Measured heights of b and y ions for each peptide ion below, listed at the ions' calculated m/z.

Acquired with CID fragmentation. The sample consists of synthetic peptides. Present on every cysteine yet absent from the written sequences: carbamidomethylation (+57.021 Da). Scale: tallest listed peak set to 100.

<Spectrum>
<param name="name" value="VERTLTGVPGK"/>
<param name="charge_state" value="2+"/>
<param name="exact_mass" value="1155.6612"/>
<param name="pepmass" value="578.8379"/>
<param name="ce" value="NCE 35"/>
<mass_to_charge>204.134 229.118 229.142 300.179 301.187 379.214 385.219 400.255 428.748 457.277 464.782 477.274 486.267 505.785 529.304 558.325 599.351 671.409 700.399 757.420 772.456 856.489 928.557 953.541 1010.563</mass_to_charge>
<height>4 1 1 2 51 1 1 1 8 2 5 1 1 1 1 2 1 1 2 3 2 100 1 1 3</height>
<ann>"y2" "b2" "y5 2+" "b5 2+" "y3" "b7 2+" "b3" "y4" "b8 2+" "y5" "y9 2+" "b9 2+" "b4" "b10 2+" "y10 2+" "y6" "b5" "y7" "b6" "b7" "y8" "b8" "y9" "b9" "b10"</ann>
</Spectrum>

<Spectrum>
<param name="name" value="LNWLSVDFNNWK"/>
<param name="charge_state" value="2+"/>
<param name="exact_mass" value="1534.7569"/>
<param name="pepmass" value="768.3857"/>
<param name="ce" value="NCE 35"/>
<mass_to_charge>228.134 333.192 412.190 414.214 447.235 505.241 527.298 561.278 614.330 654.822 708.346 711.844 713.398 823.373 828.425 922.442 975.493 1009.474 1089.536 1122.558 1203.579 1308.637 1389.659 1422.680</mass_to_charge>
<height>3 4 2 23 6 1 17 11 6 41 21 5 6 46 9 27 3 100 2 32 4 13 4 1</height>
<ann>"b2" "y2" "y6 2+" "b3" "y3" "y8 2+" "b4" "y4" "b5" "y10 2+" "y5" "y11 2+" "b6" "y6" "b7" "y7" "b8" "y8" "b9" "y9" "b10" "y10" "b11" "y11"</ann>
</Spectrum>

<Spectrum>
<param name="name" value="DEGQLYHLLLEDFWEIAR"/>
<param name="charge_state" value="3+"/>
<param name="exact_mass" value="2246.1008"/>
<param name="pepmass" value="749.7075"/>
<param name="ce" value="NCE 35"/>
<mass_to_charge>245.077 246.156 359.240 411.219 422.185 430.157 488.283 533.254 535.269 543.241 589.796 591.811 646.338 656.333 674.362 706.304 713.846 771.409 787.380 821.430 843.363 852.941 880.420 909.483 936.457 944.941 956.447 973.512 1001.483 1002.023 1037.002 1065.500 1066.544 1069.531 1178.584 1182.615 1291.668 1311.658 1426.685 1573.753</mass_to_charge>
<height>6 13 20 4 3 7 59 8 22 8 21 27 11 30 100 25 33 7 29 23 7 3 53 14 42 16 7 2 60 60 19 21 19 21 15 9 1 5 5 2</height>
<ann>"b2" "y2" "y3" "y6 2+" "b7 2+" "b4" "y4" "y8 2+" "b9 2+" "b5" "y9 2+" "b10 2+" "y10 2+" "b11 2+" "y5" "b6" "b12 2+" "y12 2+" "b13 2+" "y6" "b7" "y13 2+" "b14 2+" "y14 2+" "y7" "b15 2+" "b8" "y15 2+" "b16 2+" "y16 2+" "b17 2+" "y8" "y17 2+" "b9" "y9" "b10" "y10" "b11" "b12" "b13"</ann>
</Spectrum>

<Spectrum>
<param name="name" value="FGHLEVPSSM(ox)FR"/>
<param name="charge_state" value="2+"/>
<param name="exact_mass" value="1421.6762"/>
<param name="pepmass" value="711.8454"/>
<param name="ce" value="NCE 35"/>
<mass_to_charge>205.097 322.187 342.156 342.179 370.673 420.208 434.222 455.240 469.223 541.271 551.255 556.255 584.283 609.800 624.790 638.311 643.287 683.351 740.340 780.404 839.408 867.436 954.468 968.451 1081.535 1101.503 1218.594 1248.572 1275.615</mass_to_charge>
<height>1 1 14 14 1 1 1 13 1 2 1 3 26 60 1 5 3 82 100 1 34 1 1 44 19 1 1 1 5</height>
<ann>"b2" "y2" "b3" "b6 2+" "y6 2+" "y7 2+" "b8 2+" "b4" "y3" "y9 2+" "b10 2+" "y4" "b5" "y10 2+" "b11 2+" "y11 2+" "y5" "b6" "y6" "b7" "y7" "b8" "b9" "y8" "y9" "b10" "y10" "b11" "y11"</ann>
</Spectrum>

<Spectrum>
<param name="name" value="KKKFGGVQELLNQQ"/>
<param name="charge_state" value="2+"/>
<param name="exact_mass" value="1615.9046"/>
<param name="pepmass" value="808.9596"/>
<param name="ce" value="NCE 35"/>
<mass_to_charge>257.197 275.135 373.240 385.292 389.178 437.269 502.262 532.361 558.332 589.382 614.874 615.346 646.404 671.896 680.865 735.925 744.389 745.472 872.447 873.531 971.516 1002.573 1028.537 1085.559 1115.657 1228.741 1232.627 1342.784 1360.722 1470.843 1488.817</mass_to_charge>
<height>6 2 1 3 7 1 5 2 2 3 10 10 2 12 8 100 8 46 3 10 1 14 1 3 19 32 6 14 8 2 1</height>
<ann>"b2" "y2" "b7 2+" "b3" "y3" "b8 2+" "y4" "b4" "b10 2+" "b5" "b11 2+" "y5" "b6" "b12 2+" "y12 2+" "b13 2+" "y6" "b7" "y7" "b8" "y8" "b9" "y9" "y10" "b10" "b11" "y11" "b12" "y12" "b13" "y13"</ann>
</Spectrum>

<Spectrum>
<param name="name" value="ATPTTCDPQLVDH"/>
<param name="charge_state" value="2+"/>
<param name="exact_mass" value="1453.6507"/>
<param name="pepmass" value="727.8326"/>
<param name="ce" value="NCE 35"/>
<mass_to_charge>270.145 271.104 370.172 371.193 412.201 472.240 483.256 492.216 542.740 593.264 611.315 641.790 692.314 708.367 747.298 823.394 844.351 972.409 983.425 1084.473 1085.493 1184.562 1185.521 1282.573 1299.589</mass_to_charge>
<height>1 1 1 1 1 1 1 1 1 1 1 100 1 4 1 2 1 1 3 2 1 1 1 2 1</height>
<ann>"b3" "y2" "y3" "b4" "y7 2+" "b5" "y4" "y8 2+" "y9 2+" "y10 2+" "y5" "y11 2+" "y12 2+" "y6" "b7" "y7" "b8" "b9" "y8" "y9" "b10" "b11" "y10" "y11" "b12"</ann>
</Spectrum>